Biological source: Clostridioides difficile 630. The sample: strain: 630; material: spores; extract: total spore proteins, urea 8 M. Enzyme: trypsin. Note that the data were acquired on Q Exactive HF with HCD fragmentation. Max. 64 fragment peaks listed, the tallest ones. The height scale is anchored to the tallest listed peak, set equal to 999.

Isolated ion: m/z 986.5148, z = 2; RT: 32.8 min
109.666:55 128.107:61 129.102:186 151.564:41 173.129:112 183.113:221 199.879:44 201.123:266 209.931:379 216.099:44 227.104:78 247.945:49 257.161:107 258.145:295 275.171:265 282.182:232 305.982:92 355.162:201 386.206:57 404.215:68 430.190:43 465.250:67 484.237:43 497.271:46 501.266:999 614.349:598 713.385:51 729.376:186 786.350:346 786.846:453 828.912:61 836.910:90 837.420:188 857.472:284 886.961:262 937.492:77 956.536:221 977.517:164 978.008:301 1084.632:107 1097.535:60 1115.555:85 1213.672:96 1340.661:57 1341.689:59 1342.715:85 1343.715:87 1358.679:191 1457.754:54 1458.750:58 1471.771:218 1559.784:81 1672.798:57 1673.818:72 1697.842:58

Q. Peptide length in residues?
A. It has 17 residues.

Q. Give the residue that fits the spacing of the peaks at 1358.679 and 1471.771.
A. Gap: 113.092 | Match: leucine or isoleucine (L/I) | Residue mass: 113.084

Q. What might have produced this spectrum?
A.
* VTVNTDEEKVKDLPEQK (confidence 99%)

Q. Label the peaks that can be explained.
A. y4+ (501.266), y5+ (614.349), precursor-NH3++ (978.008), y2-NH3+ (258.145), y7+ (857.472), b2+ (201.123), y2+ (275.171), b3-H2O+ (282.182), y8+ (956.536), b2-H2O+ (183.113), b13+ (1471.771), internal-PEQ (355.162), b12+ (1358.679), y1-H2O+ (129.102), y6+ (729.376), precursor-H2O++ (977.517), a2+ (173.129), y2-H2O+ (257.161), y9+ (1084.632), y10+ (1213.672), y14++ (836.910), y11+ isotope (1343.715), b10+ (1115.555), y11+ (1342.715), internal-PE (227.104), y3+ (404.215), b10-H2O+ (1097.535), b15+ (1697.842), y12+ isotope (1458.750), y3-H2O+ (386.206), b12-H2O+ (1340.661), y12+ (1457.754), b5-H2O+ (497.271), internal-NT (216.099), y4-NH3+ (484.237), internal-VNTD (430.190)

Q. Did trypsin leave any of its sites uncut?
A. The peptide has 2, after K9 and K11.